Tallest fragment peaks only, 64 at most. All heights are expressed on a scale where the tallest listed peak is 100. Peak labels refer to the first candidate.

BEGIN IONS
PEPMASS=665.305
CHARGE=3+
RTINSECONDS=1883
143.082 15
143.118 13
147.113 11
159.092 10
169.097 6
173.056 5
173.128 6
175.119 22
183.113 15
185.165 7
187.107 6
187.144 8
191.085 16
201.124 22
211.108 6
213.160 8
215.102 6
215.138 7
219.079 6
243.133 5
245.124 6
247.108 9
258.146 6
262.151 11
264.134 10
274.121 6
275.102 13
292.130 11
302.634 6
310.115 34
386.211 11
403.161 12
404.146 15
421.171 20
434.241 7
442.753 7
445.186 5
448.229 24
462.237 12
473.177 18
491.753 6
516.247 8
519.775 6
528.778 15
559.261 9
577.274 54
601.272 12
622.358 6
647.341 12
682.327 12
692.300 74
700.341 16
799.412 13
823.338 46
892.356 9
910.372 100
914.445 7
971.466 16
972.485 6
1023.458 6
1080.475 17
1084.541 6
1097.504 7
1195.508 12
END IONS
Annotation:
175.12  y1+ +R
262.15  y2+ +S
448.23  y3+ +W
577.27  y4+ +E
692.30  y5+ +D
823.34  y6+ +M
910.37  y7+ +S
1023.46  y8+ +L
1080.48  y9+ +G
1195.51  y10+ +D
173.06  b2+ +DG
310.12  b3+ +H
473.18  b4+ +Y
601.27  b5+ +K
700.34  b6+ +V
799.41  b7+ +V
914.45  b8+ +D
971.47  b9+ +G
1084.54  b10+ +L
245.12  y2-NH3+
559.26  y4-H2O+
892.36  y7-H2O+
682.33  b6-H2O+
445.19  a4+
173.13  LS-CO internal
183.11  LS-H2O internal
187.11  VD-CO internal
191.09  SM-CO internal
201.12  LS internal
215.10  VD internal
219.08  SM internal
258.15  GLS internal
403.16  EWS internal
159.09  immonium W
Sequence: DGHYKVVDGLSMDEWSR
Est. probability: 0.99
Formula: C86H128N24O29S
Cleavages seen: 15 of 16
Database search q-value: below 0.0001
Protein: Malate dehydrogenase, cytoplasmic (EmuJ_000417100, A0A068Y451)
Protein's organism: Echinococcus multilocularis
Measured neutral mass: 1992.893 Da

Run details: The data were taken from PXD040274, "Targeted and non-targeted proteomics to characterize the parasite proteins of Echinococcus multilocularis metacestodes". Derived from Echinococcus multilocularis. Sample details: material: metacestode vesicle tissue; method: nanoLC C18, Q Exactive, data-dependent label-free. Protease for the digest: trypsin. Fragmentation type: HCD.